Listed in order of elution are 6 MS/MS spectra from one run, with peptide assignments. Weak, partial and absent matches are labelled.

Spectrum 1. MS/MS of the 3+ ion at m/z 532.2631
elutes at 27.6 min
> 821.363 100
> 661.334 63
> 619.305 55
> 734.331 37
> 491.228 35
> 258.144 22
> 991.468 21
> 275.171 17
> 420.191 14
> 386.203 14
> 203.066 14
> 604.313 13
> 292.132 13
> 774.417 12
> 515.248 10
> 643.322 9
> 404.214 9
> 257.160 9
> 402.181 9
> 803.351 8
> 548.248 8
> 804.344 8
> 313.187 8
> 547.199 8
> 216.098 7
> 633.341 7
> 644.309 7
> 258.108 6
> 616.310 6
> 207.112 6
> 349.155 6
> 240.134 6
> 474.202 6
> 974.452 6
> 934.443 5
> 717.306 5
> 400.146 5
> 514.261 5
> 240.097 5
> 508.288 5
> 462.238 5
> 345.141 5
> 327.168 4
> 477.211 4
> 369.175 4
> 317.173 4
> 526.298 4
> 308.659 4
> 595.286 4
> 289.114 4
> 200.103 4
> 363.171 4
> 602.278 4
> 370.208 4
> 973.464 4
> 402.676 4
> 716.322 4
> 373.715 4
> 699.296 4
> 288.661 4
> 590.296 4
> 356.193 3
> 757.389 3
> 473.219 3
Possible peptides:
1. M[Dioxidation]KQALGLSDSQEQK: 85%
Mass error: +0.4 ppm
Interpreted peaks: 821.363 -> y7 | 661.334 -> b6 | 619.305 -> y5 | 734.331 -> y6 | 491.228 -> b4 | 258.144 -> y2-NH3 | 991.468 -> y9 | 275.171 -> y2 | 420.191 -> b3 | 386.203 -> y3-H2O | 203.066 -> internal-SD | 604.313 -> b5 | 292.132 -> b2 | 774.417 -> b7 | 515.248 -> y4-NH3 | 643.322 -> b6-H2O | 404.214 -> y3 | 257.160 -> y2-H2O | 402.181 -> b3-H2O | 803.351 -> y7-H2O | 804.344 -> y7-NH3 | 313.187 -> internal-QAL | 216.098 -> internal-SQ | 633.341 -> a6 | 644.309 -> b6-NH3 | 258.108 -> internal-QE | 474.202 -> b4-NH3 | 934.443 -> y8 | 717.306 -> y6-NH3 | 514.261 -> y4-H2O | 240.097 -> internal-QE-H2O | 345.141 -> internal-SQE | 200.103 -> internal-QA | 602.278 -> y5-NH3 | 370.208 -> internal-QALG | 973.464 -> y9-H2O | 402.676 -> y7-NH3 2+ | 716.322 -> y6-H2O | 757.389 -> b7-NH3 | 473.219 -> b4-H2O

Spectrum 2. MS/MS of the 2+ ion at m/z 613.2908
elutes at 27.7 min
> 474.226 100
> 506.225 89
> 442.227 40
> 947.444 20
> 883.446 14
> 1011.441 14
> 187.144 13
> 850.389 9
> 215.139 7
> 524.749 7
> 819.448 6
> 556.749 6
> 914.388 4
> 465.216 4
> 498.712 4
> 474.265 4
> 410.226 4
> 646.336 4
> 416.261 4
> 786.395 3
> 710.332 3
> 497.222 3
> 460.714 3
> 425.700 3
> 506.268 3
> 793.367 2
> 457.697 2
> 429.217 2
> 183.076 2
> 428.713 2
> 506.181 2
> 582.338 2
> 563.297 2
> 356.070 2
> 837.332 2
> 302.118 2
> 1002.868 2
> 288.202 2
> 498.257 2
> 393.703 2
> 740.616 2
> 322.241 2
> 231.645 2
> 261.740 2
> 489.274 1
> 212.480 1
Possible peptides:
1. ITPGM[Oxidation]M[Dioxidation]MGALR: 35%
2. ITPGM[Oxidation]MM[Dioxidation]GALR: 30%
3. ITPGMM[Dioxidation]M[Oxidation]GALR: 20%
The fragments leave the site open.
Interpreted peaks for the leading candidate: 474.226 -> y9-CH4SO 2+ | 506.225 -> y9 2+ | 947.444 -> y9-CH4SO | 1011.441 -> y9 | 187.144 -> a2 | 850.389 -> y8-CH4SO | 215.139 -> b2 | 524.749 -> y10-CH4SO 2+ | 556.749 -> y10 2+ | 914.388 -> y8 | 416.261 -> y4 | 710.332 -> y6 | 425.700 -> y8-CH4SO 2+ | 793.367 -> y7-CH4SO | 457.697 -> y8 2+ | 302.118 -> internal-PGM[Oxidation] | 288.202 -> y2

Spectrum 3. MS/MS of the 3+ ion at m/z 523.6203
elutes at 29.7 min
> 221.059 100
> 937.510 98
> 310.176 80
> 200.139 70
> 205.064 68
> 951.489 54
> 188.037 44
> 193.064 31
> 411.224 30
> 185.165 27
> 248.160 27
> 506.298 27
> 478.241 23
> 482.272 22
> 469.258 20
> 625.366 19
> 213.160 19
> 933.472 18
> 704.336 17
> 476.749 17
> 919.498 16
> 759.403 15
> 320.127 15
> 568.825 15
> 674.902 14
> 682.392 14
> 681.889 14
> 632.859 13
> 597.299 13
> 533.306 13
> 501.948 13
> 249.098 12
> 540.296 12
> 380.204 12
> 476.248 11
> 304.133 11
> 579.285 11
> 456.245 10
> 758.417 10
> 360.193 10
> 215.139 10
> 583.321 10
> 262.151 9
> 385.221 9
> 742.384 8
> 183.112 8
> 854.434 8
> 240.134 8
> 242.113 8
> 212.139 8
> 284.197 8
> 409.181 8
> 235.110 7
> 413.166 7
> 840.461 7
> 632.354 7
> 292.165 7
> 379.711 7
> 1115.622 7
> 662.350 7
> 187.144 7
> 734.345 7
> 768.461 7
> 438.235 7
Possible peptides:
1. GM[Dioxidation]VIAKPGSITPHTK: 90%
Mass error: -0.1 ppm
Interpreted peaks: 221.059 -> b2 | 937.510 -> y9 | 193.064 -> a2 | 248.160 -> y2 | 482.272 -> y4 | 469.258 -> y9 2+ | 625.366 -> y12 2+ | 919.498 -> y9-H2O | 320.127 -> b3 | 568.825 -> y11 2+ | 674.902 -> y13 2+ | 533.306 -> y10 2+ | 456.245 -> internal-PGSIT | 583.321 -> y5 | 385.221 -> y3 | 242.113 -> internal-PGS | 284.197 -> internal-VIA | 840.461 -> y8 | 292.165 -> y5 2+

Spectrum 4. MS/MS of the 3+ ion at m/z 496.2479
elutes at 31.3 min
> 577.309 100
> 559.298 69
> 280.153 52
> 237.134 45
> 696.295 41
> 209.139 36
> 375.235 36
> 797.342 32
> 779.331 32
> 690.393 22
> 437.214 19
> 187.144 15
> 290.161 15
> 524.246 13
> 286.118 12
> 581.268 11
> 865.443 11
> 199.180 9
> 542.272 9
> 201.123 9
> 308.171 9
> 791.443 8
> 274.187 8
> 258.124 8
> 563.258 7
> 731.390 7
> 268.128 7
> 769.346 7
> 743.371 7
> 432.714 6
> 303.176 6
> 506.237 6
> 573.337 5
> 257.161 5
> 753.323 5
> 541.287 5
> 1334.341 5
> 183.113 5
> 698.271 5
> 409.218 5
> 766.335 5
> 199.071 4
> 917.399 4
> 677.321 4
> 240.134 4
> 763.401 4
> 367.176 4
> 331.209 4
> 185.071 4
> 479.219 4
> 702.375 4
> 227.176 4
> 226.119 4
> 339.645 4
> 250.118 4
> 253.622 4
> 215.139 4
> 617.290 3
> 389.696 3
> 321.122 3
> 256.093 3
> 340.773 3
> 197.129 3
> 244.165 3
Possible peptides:
1. HVAESGDTIW[Oxidation]TVR: 90%
Mass error: +0.4 ppm
Interpreted peaks: 577.309 -> y4 | 559.298 -> y4-H2O | 280.153 -> y4-H2O 2+ | 237.134 -> b2 | 696.295 -> b7 | 209.139 -> a2 | 375.235 -> y3 | 797.342 -> b8 | 779.331 -> b8-H2O | 690.393 -> y5 | 437.214 -> b4 | 187.144 -> internal-TI-CO | 290.161 -> b3-H2O | 524.246 -> b5 | 581.268 -> b6 | 201.123 -> internal-TV | 308.171 -> b3 | 791.443 -> y6 | 274.187 -> y2 | 563.258 -> b6-H2O | 769.346 -> a8 | 506.237 -> b5-H2O | 257.161 -> y2-NH3 | 183.113 -> internal-TV-H2O | 409.218 -> a4 | 339.645 -> b7-H2O 2+ | 253.622 -> b5-H2O 2+ | 215.139 -> internal-TI | 617.290 -> y11-NH3 2+ | 197.129 -> internal-TI-H2O

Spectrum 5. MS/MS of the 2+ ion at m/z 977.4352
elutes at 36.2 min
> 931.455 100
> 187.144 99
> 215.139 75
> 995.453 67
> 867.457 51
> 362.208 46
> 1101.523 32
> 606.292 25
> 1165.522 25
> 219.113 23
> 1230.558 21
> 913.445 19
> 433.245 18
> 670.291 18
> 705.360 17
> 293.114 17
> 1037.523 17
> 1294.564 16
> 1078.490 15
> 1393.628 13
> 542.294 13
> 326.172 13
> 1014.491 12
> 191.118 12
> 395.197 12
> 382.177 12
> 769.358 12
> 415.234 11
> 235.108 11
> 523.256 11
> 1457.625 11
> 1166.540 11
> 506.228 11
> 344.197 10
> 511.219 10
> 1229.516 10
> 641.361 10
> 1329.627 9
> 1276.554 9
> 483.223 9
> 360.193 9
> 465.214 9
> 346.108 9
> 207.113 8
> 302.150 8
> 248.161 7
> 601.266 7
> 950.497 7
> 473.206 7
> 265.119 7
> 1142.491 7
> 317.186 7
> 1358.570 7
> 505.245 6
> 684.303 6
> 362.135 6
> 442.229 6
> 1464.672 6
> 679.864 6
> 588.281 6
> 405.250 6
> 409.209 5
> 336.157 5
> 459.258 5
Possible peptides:
1. TIFAYESM[Oxidation]PEVMQM[Dioxidation]TK: 55%
2. TIFAYESM[Oxidation]PEVM[Dioxidation]QMTK: 35%
The fragments leave the site open.
Interpreted peaks for the leading candidate: 187.144 -> a2 | 215.139 -> b2 | 995.453 -> y8 | 362.208 -> b3 | 1165.522 -> y10-CH4SO | 433.245 -> b4 | 670.291 -> y5 | 1294.564 -> y11-CH4SO | 1078.490 -> y9-CH4SO | 326.172 -> internal-PEV | 382.177 -> internal-FAY | 769.358 -> y6 | 415.234 -> b4-H2O | 1457.625 -> y12-CH4SO | 344.197 -> b3-H2O | 511.219 -> internal-FAYE | 1229.516 -> y10 | 248.161 -> y2 | 473.206 -> internal-M[Oxidation]PEV | 1142.491 -> y9 | 1358.570 -> y11 | 405.250 -> a4

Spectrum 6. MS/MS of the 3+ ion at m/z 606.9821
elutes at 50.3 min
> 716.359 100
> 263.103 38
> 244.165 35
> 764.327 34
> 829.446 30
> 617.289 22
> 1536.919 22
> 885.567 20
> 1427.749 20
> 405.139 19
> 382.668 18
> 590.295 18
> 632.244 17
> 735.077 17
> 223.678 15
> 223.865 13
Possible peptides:
1. W[Dioxidation]ADIVM[Oxidation]ILLPDQTQK: 40%
Interpreted peaks: 716.359 -> y6 | 764.327 -> b6 | 829.446 -> y7 | 617.289 -> b5 | 405.139 -> b3

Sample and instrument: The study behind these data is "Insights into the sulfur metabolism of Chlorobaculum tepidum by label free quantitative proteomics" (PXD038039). The sample originates from Chlorobaculum tepidum TLS. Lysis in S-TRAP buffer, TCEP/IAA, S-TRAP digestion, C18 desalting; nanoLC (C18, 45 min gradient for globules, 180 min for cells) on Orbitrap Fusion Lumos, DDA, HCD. Sample details: material: extracellular sulfur globules; time: 40 hours post incubation. Proteins were digested with trypsin. Frag. method: HCD.